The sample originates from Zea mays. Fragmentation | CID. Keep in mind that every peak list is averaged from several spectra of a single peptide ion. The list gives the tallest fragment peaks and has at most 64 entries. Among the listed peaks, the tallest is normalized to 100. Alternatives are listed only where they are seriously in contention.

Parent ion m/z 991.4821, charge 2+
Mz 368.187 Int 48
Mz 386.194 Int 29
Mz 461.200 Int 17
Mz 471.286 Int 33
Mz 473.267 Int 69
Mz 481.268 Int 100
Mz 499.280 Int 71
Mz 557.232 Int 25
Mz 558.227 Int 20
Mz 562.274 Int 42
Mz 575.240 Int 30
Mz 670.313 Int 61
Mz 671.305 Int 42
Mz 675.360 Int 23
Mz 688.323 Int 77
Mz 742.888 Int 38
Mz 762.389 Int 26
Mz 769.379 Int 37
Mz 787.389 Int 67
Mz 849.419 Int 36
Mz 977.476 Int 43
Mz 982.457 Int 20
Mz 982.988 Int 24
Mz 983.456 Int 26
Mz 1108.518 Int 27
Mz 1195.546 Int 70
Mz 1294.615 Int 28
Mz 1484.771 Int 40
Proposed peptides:
1. ELM[+15.9949]ANLVSMQSSLSDVNK - high
Share of listed intensity explained: 57%
Cleavages seen: 10 of 17
Ion assignments:
m/z 562.274: y5
m/z 675.360: y6
m/z 762.389: y7
m/z 849.419: y8
m/z 977.476: y9
m/z 1108.518: y10
m/z 1195.546: y11
m/z 1294.615: y12
m/z 461.200: b4
m/z 575.240: b5
m/z 688.323: b6
m/z 787.389: b7
m/z 557.232: b5-H2O
m/z 670.313: b6-H2O
m/z 769.379: b7-H2O
m/z 982.457: parent-H2O 2+
m/z 671.305: b6-H2O iso1